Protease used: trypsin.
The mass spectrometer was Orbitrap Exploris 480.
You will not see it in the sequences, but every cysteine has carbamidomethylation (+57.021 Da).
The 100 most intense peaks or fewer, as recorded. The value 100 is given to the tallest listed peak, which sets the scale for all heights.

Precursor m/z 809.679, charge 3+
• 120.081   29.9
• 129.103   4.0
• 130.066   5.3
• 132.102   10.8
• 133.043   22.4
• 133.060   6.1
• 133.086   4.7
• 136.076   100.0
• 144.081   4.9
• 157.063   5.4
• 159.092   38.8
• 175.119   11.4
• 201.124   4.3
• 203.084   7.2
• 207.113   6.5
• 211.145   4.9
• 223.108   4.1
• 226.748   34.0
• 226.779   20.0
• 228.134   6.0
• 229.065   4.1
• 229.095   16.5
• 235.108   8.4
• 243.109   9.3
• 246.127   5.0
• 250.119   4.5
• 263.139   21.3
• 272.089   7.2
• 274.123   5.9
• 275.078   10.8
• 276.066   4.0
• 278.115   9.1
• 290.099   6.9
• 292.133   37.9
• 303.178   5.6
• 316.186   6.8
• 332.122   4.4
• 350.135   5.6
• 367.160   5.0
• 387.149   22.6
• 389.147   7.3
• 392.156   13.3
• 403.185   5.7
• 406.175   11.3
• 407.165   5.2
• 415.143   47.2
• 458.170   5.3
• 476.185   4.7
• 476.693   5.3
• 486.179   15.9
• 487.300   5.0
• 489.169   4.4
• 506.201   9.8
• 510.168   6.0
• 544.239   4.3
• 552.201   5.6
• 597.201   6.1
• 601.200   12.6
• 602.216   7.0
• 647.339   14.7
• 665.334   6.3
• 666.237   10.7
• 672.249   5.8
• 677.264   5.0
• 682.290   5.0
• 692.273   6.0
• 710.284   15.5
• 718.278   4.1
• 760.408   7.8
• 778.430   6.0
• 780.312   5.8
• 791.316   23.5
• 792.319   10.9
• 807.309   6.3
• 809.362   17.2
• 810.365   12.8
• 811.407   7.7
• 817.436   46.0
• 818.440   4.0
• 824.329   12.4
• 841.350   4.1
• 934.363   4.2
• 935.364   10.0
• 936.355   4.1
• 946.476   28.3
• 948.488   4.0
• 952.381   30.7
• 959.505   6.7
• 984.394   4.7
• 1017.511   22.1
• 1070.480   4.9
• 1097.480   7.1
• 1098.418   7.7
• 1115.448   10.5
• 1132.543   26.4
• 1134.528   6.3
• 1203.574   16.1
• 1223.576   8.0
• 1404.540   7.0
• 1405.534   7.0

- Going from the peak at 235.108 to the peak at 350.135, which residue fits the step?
  Observed 115.027, residue mass 115.027, matched to aspartate (D).

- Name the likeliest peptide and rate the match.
  FSDCSLNQYSSDLINNYNCL
Assignment confidence: very high
Other possibilities: none

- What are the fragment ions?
  132.102 y1, 292.133 y2, 406.175 y3, 235.108 b2, 350.135 b3, 510.168 b4, 597.201 b5, 710.284 b6, 824.329 b7, 952.381 b8, 1115.448 b9, 1404.540 b12, 274.123 y2-18, 389.147 y3-17, 332.122 b3-18, 692.273 b6-18, 935.364 b8-17, 1098.418 b9-17, 207.113 a2, 682.290 a6, 272.089 internal SSD-18, 290.099 internal SSD, 392.156 internal NNY, 403.185 internal SSDL, 476.185 internal DCSL, 506.201 internal NNYN, 120.081 imm F, 133.043 imm C(cam), 136.076 imm Y, 1405.534 b12 iso1

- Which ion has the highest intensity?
  Assignment for m/z 136.076: imm Y, i.e. the immonium ion of tyrosine.

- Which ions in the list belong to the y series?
  y1, y2 and y3.

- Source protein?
  BATXSVMPII8 (A0A1L8D698, Bothrops atrox), residues 366 to 385 (other genes whose proteins hold it: 2).

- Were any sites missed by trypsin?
  Count: 0.